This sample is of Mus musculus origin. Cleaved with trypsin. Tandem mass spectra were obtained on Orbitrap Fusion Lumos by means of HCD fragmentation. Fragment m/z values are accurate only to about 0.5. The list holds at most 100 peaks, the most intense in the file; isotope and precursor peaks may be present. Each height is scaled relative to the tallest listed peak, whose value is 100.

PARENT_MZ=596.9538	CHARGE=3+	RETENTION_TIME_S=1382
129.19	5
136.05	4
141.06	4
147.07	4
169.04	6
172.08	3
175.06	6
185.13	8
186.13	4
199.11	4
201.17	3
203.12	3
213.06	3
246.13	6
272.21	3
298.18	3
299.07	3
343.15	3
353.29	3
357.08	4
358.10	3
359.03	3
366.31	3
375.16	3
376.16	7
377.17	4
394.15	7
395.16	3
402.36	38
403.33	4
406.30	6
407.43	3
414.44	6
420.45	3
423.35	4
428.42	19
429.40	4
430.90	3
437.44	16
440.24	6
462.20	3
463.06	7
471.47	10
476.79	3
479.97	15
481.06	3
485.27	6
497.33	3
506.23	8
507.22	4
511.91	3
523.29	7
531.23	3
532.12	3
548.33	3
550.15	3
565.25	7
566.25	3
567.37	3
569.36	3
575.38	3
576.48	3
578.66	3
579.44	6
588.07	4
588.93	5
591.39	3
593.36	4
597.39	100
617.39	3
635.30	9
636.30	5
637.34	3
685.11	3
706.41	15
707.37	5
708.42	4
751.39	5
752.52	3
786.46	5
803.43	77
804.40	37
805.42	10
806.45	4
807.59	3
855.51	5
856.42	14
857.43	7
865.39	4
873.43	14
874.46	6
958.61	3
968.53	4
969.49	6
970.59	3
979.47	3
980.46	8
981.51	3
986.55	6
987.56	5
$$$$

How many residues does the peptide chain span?
Its length is 17 residues.

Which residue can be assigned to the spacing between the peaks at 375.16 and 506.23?
The residue matching the gap of 131.07 is methionine (M), residue mass 131.04.

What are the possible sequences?
QQHPGPGGNIPAEMEAR
Confidence: 0.99

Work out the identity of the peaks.
mz,ion
175.06,y1 +R
375.16,y3 +EA
506.23,y4 +M
635.30,y5 +E
706.41,y6 +A
803.43,y7 +P
402.36,y7²⁺
394.15,b3 +QQH
548.33,b5 +PG
873.43,b9
437.44,b9²⁺
986.55,b10 +I
376.16,b3-H2O
531.23,b5-NH3
856.42,b9-NH3
428.42,b9-H2O²⁺
636.30,y5 M+1
707.37,y6 M+1
804.40,y7 M+1
857.43,b9-NH3 M+1
874.46,b9 M+1

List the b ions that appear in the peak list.
b3, b5, b9 and b10.